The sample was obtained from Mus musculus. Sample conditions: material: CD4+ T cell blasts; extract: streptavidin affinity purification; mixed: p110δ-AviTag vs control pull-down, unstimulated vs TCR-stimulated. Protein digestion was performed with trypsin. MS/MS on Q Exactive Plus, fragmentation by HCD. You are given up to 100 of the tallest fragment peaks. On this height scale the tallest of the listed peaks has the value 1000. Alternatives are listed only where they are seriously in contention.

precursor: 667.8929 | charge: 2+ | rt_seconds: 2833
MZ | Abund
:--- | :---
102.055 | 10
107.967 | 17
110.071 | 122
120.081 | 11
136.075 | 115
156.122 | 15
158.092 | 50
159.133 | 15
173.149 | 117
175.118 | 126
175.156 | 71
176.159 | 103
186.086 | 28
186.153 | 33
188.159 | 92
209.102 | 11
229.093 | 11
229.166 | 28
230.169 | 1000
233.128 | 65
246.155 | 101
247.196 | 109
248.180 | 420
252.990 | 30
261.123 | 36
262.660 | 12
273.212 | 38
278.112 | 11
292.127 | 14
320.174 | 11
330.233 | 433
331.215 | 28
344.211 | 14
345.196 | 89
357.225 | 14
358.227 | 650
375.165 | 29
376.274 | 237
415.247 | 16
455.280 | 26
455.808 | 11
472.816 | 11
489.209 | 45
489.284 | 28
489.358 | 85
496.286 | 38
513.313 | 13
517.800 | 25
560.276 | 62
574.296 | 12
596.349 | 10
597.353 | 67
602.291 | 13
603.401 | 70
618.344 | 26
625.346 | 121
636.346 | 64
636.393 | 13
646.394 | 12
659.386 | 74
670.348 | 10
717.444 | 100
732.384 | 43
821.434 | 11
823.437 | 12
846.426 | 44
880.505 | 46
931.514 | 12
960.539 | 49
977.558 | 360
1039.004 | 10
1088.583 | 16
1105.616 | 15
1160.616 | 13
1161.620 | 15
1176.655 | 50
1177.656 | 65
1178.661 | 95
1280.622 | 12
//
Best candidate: (tmt)-QPYNNLK(tmt) [99%]
PTMs: a TMT 6/10/11-plex tag on the N-terminus and a TMT 6/10/11-plex tag on K7
Molecular formula: C55[13C]8H101N13[15N]2O16
Calculated mass: 1333.7760 Da
Bonds covered: 6 of 6
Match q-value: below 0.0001
Protein: Cyclin-dependent kinase 10 (Cdk10, Q3UMM4)
Position in protein: 280-286
Organism: Mus musculus
Observed mass: 1333.771 Da
Order taken from the database: none
Identified fragments:
136.075 → imm(Y)
230.169 → tag ion
330.233 → a1
358.227 → b1
375.165 → internal PYN
376.274 → y1
455.280 → b2
489.209 → internal PYNN
489.284 → y6(2+)
489.358 → y2
602.291 → internal PYNNL
603.401 → y3
618.344 → b3
659.386 → p-NH3(2+)
717.444 → y4
732.384 → b4
846.426 → b5
880.505 → y5
960.539 → y6-NH3
977.558 → y6